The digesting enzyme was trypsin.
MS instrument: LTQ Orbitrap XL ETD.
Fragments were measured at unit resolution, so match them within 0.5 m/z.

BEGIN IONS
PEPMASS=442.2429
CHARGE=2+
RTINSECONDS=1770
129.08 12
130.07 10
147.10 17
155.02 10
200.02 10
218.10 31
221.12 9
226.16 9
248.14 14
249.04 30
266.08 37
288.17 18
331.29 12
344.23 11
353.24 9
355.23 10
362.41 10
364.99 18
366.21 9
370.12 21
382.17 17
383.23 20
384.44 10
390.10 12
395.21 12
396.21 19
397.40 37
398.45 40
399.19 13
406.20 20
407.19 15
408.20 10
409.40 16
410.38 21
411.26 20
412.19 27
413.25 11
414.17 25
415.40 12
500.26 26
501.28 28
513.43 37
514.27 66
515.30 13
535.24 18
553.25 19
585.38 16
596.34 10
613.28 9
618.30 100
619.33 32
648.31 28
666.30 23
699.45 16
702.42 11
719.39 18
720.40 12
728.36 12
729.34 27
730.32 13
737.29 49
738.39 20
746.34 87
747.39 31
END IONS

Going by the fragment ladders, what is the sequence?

The precursor at m/z 442.2429, charge 2+, has a neutral mass of 882.471 Da.

y ions in order from the C-terminus, measured from water plus a proton (19.018):
y1 147.10: +128.08 = K/Q
y2 218.10: +71.00 = A
y3 331.29: +113.19 = L/I
y5 618.30: +287.01 = a gap that fits M + R, or T + W (order open)
y6 746.34: +128.04 = K/Q
From the last y ion to the whole peptide (MH+): 137.14 = H

b ions, from the N-terminus, starting at a proton (1.007):
b2 266.08: +265.07 = a gap that fits H + K/Q (order open)
b4 553.25: +287.17 = a gap that fits M + R, or T + W (order open)
b5 666.30: +113.05 = L/I
b6 737.29: +70.99 = A
Beyond the last b ion, up to the whole peptide (MH+, less water): 128.18 = K/Q

Together the steps give H(K/Q)(287.17 Da)LA(K/Q), with each open stretch written as its mass. Read L as L or I.

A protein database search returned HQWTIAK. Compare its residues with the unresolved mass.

WT accounts for the 287.17 gap (calc. 287.127).
Calculated mass 882.471 Da; observed 882.471 Da.

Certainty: high
Interpreted peaks: 129.08 -> y1-H2O, 147.10 -> y1, 218.10 -> y2, 248.14 -> b2-H2O, 249.04 -> b2-NH3, 266.08 -> b2, 331.29 -> y3, 414.17 -> y4-H2O, 535.24 -> b4-H2O, 553.25 -> b4, 618.30 -> y5, 619.33 -> y5 isotope, 648.31 -> b5-H2O, 666.30 -> b5, 728.36 -> y6-H2O, 729.34 -> y6-NH3, 730.32 -> y6-NH3 isotope, 737.29 -> b6, 738.39 -> b6 isotope, 746.34 -> y6, 747.39 -> y6 isotope